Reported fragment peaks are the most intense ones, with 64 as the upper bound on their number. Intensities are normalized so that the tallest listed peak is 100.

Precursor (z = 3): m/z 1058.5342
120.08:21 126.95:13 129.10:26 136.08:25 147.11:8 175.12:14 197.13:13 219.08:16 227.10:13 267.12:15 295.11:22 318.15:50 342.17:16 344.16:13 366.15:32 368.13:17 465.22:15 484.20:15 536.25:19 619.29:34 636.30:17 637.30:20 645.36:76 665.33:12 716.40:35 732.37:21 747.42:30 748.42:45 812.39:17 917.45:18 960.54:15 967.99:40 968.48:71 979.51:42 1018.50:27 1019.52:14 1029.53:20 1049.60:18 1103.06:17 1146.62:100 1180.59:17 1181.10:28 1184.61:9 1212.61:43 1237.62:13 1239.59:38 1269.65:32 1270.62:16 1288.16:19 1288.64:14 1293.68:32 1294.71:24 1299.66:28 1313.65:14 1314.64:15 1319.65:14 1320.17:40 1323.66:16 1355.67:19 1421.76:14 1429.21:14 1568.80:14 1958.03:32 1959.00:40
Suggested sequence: VAM[+15.9949]FATIGYM[+15.9949]VPEYFKFPGYLAPSSNLK (90%)
PTMs: oxidation on M3 and oxidation on M10; Molecular formula: C151H221N31O40S2; Explained intensity: 47%; Bond coverage: 13 of 27; Observed mass: 3172.581 Da
Assigned peaks:
120.08 imm. F
129.10 y1-H2O
136.08 imm. Y
147.11 y1
318.15 b3
344.16 M[+15.9949]VP internal
366.15 AM[+15.9949]F internal
368.13 GYM[+15.9949] internal
465.22 b4
536.25 b5
619.29 b6-H2O
637.30 b6
645.36 y6
665.33 PEYFK internal
716.40 y7
732.37 b7-H2O
812.39 PEYFKF internal
979.51 y17++
1146.62 y11
1212.61 y21++
1293.68 y12
1313.65 b12
1314.64 b12 M+1
1319.65 y23++
1421.76 y13
1958.03 y17

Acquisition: Protein cleavage by trypsin. Fragmentation mode: HCD.